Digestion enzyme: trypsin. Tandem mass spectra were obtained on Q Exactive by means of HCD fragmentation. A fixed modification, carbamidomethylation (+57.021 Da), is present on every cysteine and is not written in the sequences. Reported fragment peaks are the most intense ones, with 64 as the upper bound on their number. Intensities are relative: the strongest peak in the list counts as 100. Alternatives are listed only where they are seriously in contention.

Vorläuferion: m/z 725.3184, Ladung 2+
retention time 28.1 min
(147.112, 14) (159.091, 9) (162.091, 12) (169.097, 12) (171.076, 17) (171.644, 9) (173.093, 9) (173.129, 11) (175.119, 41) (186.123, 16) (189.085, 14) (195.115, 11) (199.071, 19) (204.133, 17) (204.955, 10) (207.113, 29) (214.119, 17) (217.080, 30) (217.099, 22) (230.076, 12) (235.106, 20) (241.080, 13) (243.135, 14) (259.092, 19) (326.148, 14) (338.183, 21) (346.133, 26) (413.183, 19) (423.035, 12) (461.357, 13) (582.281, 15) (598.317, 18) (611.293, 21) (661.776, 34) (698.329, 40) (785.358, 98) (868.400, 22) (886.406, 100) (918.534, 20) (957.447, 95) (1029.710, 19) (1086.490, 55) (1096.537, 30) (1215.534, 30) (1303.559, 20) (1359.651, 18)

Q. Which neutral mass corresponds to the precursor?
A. Taking the proton mass 1.00728 off the m/z and then multiplying by 2 gives 1448.622 Da.

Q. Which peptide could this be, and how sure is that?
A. FSEEATSSCIYR
Probability: 0.99
Runners-up: -

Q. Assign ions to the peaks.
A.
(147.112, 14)[unassigned] (159.091, 9)[unassigned] (162.091, 12)[unassigned] (169.097, 12)[unassigned] (171.076, 17)[int. TS-18] (171.644, 9)[unassigned] (173.093, 9)[int. AT] (173.129, 11)[unassigned] (175.119, 41)[y(1)] (186.123, 16)[unassigned] (189.085, 14)[int. TS] (195.115, 11)[unassigned] (199.071, 19)[int. SE-18] (204.133, 17)[unassigned] (204.955, 10)[unassigned] (207.113, 29)[a(2)] (214.119, 17)[unassigned] (217.080, 30)[int. SE] (217.099, 22)[b(2)-18] (230.076, 12)[unassigned] (235.106, 20)[b(2)] (241.080, 13)[int. EE-18] (243.135, 14)[unassigned] (259.092, 19)[int. EE] (326.148, 14)[unassigned] (338.183, 21)[y(2)] (346.133, 26)[unassigned] (413.183, 19)[unassigned] (423.035, 12)[unassigned] (461.357, 13)[unassigned] (582.281, 15)[unassigned] (598.317, 18)[unassigned] (611.293, 21)[y(4)] (661.776, 34)[unassigned] (698.329, 40)[y(5)] (785.358, 98)[y(6)] (868.400, 22)[y(7)-18] (886.406, 100)[y(7)] (918.534, 20)[unassigned] (957.447, 95)[y(8)] (1029.710, 19)[unassigned] (1086.490, 55)[y(9)] (1096.537, 30)[unassigned] (1215.534, 30)[y(10)] (1303.559, 20)[unassigned] (1359.651, 18)[unassigned]

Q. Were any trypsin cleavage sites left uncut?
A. The peptide contains none.

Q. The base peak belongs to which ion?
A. The peak at m/z 886.406 comes from y(7), that is, the last 7 residues (TSSCIYR), charge 1+.